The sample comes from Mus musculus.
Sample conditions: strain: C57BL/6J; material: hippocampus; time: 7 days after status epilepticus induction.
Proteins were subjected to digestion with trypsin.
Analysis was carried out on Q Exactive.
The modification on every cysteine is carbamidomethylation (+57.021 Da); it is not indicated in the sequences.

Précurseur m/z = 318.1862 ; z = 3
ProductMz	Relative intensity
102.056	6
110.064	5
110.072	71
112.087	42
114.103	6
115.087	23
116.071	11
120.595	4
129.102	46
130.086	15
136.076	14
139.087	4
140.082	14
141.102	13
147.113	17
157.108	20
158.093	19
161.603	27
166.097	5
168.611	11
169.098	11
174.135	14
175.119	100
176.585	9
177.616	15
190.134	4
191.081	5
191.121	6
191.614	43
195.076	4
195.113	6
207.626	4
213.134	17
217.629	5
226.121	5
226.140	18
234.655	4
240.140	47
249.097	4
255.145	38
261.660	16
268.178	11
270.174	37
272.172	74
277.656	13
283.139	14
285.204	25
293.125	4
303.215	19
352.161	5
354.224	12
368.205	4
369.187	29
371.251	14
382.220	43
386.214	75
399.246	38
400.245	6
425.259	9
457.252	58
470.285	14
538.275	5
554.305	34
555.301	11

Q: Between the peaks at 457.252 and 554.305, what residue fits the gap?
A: Peak-to-peak difference 97.053; matches proline (P), residue mass 97.053.

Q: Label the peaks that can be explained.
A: 175.119 = y1; 386.214 = y3; 272.172 = y2; 457.252 = y4; 240.140 = b4-NH3^2+; 191.614 = b3-NH3^2+; 382.220 = b3-NH3; 112.087 = Imm-R-NH3; 255.145 = y2-NH3; 399.246 = b3; 554.305 = y5; 369.187 = y3-NH3; 285.204 = b2; 157.108 = y1-H2O; 158.093 = y1-NH3; 283.139 = internal-NPA; 371.251 = a3; 141.102 = internal-PA-CO; 277.656 = y5^2+; 169.098 = internal-PA; 268.178 = b2-NH3; 191.121 = b3-H2O^2+; 368.205 = y3-H2O

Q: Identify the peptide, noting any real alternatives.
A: RKNPANPR (prob. 99%)

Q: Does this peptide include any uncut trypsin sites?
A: missed=2; after R1 and K2.

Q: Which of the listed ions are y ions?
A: y1, y2, y3, y4 and y5.